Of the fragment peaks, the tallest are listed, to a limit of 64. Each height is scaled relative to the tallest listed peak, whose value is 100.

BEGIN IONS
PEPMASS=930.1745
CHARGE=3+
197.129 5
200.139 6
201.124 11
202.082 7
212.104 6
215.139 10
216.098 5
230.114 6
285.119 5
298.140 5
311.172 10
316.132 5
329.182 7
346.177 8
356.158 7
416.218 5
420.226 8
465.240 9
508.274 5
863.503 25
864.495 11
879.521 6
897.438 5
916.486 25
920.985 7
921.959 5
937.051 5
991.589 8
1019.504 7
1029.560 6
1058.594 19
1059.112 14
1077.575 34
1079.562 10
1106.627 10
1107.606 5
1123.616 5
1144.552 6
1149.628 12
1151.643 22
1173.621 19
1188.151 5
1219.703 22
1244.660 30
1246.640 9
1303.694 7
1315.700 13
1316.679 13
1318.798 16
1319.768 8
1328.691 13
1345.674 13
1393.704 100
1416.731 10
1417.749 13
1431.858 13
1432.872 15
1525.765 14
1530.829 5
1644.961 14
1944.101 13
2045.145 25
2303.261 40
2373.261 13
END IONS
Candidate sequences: {"ITNSAGEATADINVIVLDKPGPPTGPIK": 0.99}
PTMs: none; Elemental formula: C123H206N32O41; Calculated mass: 2787.5018 Da; Mass error: -0.1 ppm; Share of listed intensity explained: 33%; Bond coverage: 16 of 27; Protein match: Titin isoform X1 (ttn.2, A0AC58GHF7); Protein's organism: Danio rerio; Neutral mass: 2787.502 Da; Residues the ladder does not order: I1-T2, G6-E7, N13-V14, P20-K28
Peak annotations: 197.13 (b2-H2O+) | 215.14 (b2+) | 216.10 (internal SAG) | 311.17 (b3-H2O+) | 329.18 (b3+) | 416.22 (b4+) | 863.50 (y9+) | 879.52 (y17++) | 937.05 (y18++) | 991.59 (y10+) | 1058.59 (y21++) | 1106.63 (y11+) | 1144.55 (b12+) | 1151.64 (y23++) | 1219.70 (y12+) | 1318.80 (y13+) | 1431.86 (y14+) | 1432.87 (y14+ isotope) | 1644.96 (y16+) | 1944.10 (y19+) | 2045.15 (y20+) | 2373.26 (y24+)

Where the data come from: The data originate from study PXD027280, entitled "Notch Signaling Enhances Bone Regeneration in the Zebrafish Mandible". organism=Danio rerio. Sample conditions: material: regenerating mandible tissue. Proteolytic enzyme: trypsin. The experiment used Q Exactive HF as its mass spectrometer. Processing: isotope clusters collapsed and converted to charge 1; other peaks left as measured.